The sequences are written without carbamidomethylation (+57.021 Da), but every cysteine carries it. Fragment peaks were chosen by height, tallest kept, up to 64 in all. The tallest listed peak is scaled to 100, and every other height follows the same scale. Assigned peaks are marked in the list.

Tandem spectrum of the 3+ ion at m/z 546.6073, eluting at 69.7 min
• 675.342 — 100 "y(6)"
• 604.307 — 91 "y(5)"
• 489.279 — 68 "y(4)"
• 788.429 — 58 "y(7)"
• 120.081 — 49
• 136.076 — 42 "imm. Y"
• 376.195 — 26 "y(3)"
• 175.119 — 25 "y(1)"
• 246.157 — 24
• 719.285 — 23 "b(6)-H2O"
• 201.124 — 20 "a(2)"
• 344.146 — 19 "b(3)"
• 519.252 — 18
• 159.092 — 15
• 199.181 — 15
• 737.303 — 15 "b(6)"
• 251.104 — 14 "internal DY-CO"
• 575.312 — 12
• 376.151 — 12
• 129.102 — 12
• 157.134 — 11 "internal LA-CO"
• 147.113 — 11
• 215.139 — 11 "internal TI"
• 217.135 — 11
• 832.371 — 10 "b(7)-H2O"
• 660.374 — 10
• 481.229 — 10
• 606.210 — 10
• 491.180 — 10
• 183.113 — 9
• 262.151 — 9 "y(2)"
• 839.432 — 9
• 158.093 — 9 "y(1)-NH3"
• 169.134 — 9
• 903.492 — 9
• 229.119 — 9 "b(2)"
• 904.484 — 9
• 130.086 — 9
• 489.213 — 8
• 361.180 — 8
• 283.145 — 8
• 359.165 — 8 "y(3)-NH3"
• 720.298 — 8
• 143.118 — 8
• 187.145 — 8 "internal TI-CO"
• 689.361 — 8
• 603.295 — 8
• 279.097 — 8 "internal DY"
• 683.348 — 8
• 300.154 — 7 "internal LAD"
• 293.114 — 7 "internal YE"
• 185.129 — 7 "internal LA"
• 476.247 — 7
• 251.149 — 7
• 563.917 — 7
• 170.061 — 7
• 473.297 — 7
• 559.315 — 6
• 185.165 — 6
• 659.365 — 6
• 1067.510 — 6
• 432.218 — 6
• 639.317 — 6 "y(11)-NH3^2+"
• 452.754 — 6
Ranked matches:
1. LDDYETILADLNSR - confident, 99%
Modified residues: none; Calculated monoisotopic mass: 1636.7944 Da; Matched intensity: 60%; Bond coverage: 10 of 13; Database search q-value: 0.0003; Measured neutral mass: 1636.800 Da; Stretches of unproven order: L1-D2, Y4-T6

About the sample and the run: The runs appear to be proteomic (1 µg total) injections of what may be sand samples, possibly extracted with acetic acid. They fall into two groups (e1 and e2) with three runs each. The proteins had been digested by trypsin. Which fragmentation method? HCD.